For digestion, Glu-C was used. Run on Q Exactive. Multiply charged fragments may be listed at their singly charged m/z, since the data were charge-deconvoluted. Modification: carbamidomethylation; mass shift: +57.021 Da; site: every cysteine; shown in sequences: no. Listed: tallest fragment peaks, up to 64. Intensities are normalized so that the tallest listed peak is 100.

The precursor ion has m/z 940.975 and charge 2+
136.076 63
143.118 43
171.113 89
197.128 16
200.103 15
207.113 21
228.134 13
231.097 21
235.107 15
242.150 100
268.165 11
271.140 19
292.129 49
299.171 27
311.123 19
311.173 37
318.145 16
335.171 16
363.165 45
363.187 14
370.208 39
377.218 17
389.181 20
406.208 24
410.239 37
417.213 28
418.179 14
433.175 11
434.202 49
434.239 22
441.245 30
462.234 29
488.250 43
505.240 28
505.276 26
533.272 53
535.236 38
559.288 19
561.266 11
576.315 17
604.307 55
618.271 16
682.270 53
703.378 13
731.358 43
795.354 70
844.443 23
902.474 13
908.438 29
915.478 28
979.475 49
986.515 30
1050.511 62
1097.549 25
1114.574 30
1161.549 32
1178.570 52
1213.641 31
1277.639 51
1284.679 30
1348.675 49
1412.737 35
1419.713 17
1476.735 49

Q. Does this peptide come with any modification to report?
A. Yes. What should be reported: oxidation on M14.

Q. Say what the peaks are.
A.
m/z 363.187: y3 +KSE
m/z 535.236: y5 +GD
m/z 682.270: y6 +M(ox)
m/z 795.354: y7 +L
m/z 908.438: y8 +I
m/z 979.475: y9 +A
m/z 1050.511: y10 +A
m/z 1178.570: y11 +Q
m/z 1277.639: y12 +V
m/z 1348.675: y13 +A
m/z 1419.713: y14 +A
m/z 1476.735: y15 +G
m/z 171.113: b2 +AV
m/z 242.150: b3 +A
m/z 462.234: b5 +YG
m/z 533.272: b6 +A
m/z 604.307: b7 +A
m/z 703.378: b8 +V
m/z 902.474: b10 +QA
m/z 618.271: y6-CH4SO
m/z 731.358: y7-CH4SO
m/z 844.443: y8-CH4SO
m/z 915.478: y9-CH4SO
m/z 986.515: y10-CH4SO
m/z 1114.574: y11-CH4SO
m/z 1161.549: y11-NH3
m/z 1213.641: y12-CH4SO
m/z 1284.679: y13-CH4SO
m/z 1412.737: y15-CH4SO
m/z 143.118: a2
m/z 434.239: a5
m/z 505.276: a6
m/z 576.315: a7
m/z 200.103: int(QA)
m/z 207.113: int(AY-CO)
m/z 228.134: int(VQ)
m/z 235.107: int(AY)
m/z 271.140: int(QAA)
m/z 292.129: int(AYG)
m/z 299.171: int(AVQ)
m/z 363.165: int(AYGA)
m/z 370.208: int(AAVQ)
m/z 433.175: int(LM(ox)GD)
m/z 136.076: Y immonium

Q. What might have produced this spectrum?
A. {"AVAYGAAVQAAILM(ox)GDKSE": "99%"}

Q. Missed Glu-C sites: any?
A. No missed cleavages.

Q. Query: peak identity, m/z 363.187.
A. The signal at m/z 363.187 is annotated y3: the last 3 residues (KSE), charge 1+.

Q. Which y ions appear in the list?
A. y3, y5, y6, y7, y8, y9, y10, y11, y12, y13, y14 and y15.

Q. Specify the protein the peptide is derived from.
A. Heat shock 70 kDa protein 1-like (HSPA1L, P34931), residues 370 to 388 (not unique: other genes encoding it, 1).